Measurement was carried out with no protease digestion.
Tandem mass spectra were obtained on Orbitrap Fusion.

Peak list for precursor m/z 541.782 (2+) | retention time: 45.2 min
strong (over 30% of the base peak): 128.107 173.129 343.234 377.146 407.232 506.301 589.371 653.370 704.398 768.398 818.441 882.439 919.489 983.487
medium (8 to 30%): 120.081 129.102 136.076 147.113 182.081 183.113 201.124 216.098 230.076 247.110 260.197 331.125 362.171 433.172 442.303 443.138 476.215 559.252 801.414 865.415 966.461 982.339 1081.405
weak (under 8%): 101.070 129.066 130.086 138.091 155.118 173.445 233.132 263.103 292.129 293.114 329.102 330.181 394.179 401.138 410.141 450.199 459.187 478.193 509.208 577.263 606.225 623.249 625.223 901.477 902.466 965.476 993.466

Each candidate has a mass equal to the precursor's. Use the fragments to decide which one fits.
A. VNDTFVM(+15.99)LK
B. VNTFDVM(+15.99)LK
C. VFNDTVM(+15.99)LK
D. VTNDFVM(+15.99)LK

The answer is D.

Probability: 99%
Ion assignments:
Imm-F	120.081
y1-H2O	129.102
y1-NH3	130.086
y1	147.113
a2	173.129
b2-H2O	183.113
b2	201.124
int TN	216.098
int ND	230.076
int VM(+15.99)	247.110
y2	260.197
int DF	263.103
int TND	331.125
y3-CH4SO	343.234
int DFV	362.171
int NDF	377.146
int FVM(+15.99)	394.179
y3	407.232
y4-CH4SO	442.303
int NDFV	476.215
int TNDF	478.193
y4	506.301
int DFVM(+15.99)	509.208
b5-H2O	559.252
b5	577.263
y5-CH4SO	589.371
y5	653.370
y6-CH4SO	704.398
y6	768.398
y7-CH4SO	818.441
y7-NH3	865.415
y7	882.439
y8-CH4SO	919.489
y8-H2O	965.476
y8-NH3	966.461
y8	983.487